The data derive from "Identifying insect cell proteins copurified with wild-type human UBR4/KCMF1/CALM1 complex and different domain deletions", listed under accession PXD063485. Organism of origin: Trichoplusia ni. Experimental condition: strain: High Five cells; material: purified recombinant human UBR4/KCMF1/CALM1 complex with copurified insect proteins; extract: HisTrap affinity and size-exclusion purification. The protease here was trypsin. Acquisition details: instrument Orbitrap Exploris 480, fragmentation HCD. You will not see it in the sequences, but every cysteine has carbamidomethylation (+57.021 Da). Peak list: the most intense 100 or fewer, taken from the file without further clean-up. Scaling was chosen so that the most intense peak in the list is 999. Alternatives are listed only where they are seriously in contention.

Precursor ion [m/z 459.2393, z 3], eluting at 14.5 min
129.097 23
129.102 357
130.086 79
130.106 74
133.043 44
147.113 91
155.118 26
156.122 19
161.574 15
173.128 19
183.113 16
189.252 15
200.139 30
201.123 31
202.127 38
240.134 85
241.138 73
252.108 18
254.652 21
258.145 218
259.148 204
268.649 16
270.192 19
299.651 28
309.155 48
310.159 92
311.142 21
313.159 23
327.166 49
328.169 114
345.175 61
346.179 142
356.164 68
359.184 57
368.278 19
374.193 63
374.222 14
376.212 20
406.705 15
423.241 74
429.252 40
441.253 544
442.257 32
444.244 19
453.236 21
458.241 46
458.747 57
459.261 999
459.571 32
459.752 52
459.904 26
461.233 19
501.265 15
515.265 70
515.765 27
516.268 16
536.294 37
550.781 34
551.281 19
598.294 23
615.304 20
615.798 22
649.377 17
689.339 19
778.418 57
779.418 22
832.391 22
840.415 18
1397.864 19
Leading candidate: LRHELEHNAEK (prob. 99%)
Protein: Gamma-tubulin complex component 6 (LOC113495581, A0A7E5VPD4) | Location: 737-747 | Protein's organism: Trichoplusia ni | Observed mass: 1374.696 Da
Annotated peaks:
| m/z | ion |
|---|---|
| 147.113 | y1 |
| 461.233 | y4 |
| 598.294 | y5 |
| 299.651 | y5^2 |
| 840.415 | y7 |
| 270.192 | b2 |
| 536.294 | b4 |
| 268.649 | b4^2 |
| 649.377 | b5 |
| 778.418 | b6 |
| 515.265 | b8^2 |
| 550.781 | b9^2 |
| 615.304 | b10^2 |
| 129.102 | y1-18 |
| 130.086 | y1-17 |
| 258.145 | y2-18 |
| 453.236 | p-18^3 |
| 130.106 | y1-18 iso1 |
| 515.765 | b8^2 iso1 |
| 516.268 | b8^2 iso2 |
| 551.281 | b9^2 iso1 |
| 779.418 | b6 iso1 |